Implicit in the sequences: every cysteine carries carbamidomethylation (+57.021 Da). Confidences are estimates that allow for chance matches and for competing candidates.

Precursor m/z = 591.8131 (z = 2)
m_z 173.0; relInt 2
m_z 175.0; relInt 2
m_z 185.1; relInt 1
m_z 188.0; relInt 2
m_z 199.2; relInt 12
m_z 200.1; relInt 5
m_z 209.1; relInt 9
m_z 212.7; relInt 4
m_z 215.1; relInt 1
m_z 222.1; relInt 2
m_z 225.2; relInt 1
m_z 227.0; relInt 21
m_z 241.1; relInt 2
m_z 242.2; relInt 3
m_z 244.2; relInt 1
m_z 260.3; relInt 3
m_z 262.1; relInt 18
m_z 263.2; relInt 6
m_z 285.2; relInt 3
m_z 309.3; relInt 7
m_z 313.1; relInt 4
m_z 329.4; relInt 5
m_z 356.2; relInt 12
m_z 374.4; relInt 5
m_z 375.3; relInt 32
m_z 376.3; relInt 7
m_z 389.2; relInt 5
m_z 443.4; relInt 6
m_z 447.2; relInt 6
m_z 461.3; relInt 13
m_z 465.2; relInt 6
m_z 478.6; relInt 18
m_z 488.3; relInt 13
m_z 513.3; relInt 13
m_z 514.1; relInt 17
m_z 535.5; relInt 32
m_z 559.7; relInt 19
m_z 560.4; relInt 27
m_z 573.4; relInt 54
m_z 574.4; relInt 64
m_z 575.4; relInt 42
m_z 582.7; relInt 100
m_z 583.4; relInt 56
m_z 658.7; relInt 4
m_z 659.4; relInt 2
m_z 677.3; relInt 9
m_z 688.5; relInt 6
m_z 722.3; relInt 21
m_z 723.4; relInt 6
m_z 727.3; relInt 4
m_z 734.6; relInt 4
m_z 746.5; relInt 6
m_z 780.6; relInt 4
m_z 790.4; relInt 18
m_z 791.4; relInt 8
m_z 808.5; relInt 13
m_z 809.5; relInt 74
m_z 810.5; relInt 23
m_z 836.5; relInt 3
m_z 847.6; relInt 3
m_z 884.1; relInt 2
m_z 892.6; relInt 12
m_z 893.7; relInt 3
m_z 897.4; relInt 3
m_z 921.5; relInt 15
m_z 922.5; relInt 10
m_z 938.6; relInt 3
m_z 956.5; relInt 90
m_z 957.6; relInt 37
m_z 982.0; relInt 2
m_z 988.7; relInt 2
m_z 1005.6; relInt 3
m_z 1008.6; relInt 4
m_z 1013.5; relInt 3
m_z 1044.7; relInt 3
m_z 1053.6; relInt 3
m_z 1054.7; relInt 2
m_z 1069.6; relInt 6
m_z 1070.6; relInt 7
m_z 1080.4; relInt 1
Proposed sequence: unidentified

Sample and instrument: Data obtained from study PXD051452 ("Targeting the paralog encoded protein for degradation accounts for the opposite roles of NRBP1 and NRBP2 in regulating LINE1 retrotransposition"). Species: Homo sapiens. The study asks how the paralogous pseudokinases NRBP1 and NRBP2 regulate LINE1 retrotransposition. Endogenous NRBP1/2 was immunoprecipitated from MCF-7 cells with an antibody recognising both proteins and compared with a normal rabbit IgG control, in three replicates, to define the interactome. Experimental condition: strain: MCF-7; material: cells; extract: immunoprecipitate, in-gel trypsin digest. Digestion enzyme: trypsin. Fragment masses are of low resolution, good to about 0.5 m/z.